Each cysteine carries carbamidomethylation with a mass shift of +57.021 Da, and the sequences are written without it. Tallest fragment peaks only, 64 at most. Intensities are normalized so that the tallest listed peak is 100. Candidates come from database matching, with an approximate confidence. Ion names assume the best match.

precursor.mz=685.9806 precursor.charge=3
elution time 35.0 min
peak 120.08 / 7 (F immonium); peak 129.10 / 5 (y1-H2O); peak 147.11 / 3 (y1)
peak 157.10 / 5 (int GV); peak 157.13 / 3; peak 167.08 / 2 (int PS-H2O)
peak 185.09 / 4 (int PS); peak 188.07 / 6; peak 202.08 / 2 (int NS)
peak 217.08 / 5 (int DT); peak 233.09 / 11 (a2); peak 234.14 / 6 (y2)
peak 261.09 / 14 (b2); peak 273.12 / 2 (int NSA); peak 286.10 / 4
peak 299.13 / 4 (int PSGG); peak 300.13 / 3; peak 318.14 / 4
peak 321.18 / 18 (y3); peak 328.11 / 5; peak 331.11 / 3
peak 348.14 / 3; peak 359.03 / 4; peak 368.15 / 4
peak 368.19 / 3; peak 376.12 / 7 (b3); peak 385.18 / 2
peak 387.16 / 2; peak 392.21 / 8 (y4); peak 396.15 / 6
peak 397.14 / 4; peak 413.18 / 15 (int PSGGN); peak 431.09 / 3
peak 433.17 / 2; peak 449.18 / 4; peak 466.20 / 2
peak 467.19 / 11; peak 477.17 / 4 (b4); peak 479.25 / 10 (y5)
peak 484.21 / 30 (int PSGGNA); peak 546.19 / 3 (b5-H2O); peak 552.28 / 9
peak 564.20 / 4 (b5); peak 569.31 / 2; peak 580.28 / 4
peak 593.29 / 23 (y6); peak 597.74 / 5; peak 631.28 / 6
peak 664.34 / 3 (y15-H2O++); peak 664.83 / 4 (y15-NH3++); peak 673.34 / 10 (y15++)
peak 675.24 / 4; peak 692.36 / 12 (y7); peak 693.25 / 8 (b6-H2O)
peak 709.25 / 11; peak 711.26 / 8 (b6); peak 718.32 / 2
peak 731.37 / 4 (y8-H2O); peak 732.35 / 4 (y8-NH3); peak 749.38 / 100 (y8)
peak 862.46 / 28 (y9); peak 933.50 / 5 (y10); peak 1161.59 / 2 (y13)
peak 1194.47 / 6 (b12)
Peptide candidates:
1) MEDTSFPSGGNAIGVNSASSK | 99%
Modified residues: none
Theoretical neutral mass: 2054.9215 Da
Intensity explained: 76%
Cleavages seen: 16 of 20
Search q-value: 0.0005
Organism: Homo sapiens
Neutral mass: 2054.920 Da

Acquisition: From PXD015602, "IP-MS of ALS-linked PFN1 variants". The analysed material came from Homo sapiens. Recorded for this sample: extract: immunoprecipitation of PFN1; genotype: wild-type PFN1. Peptides were produced with trypsin as the protease. The measurements used Q Exactive as the mass spectrometer and HCD for fragmentation.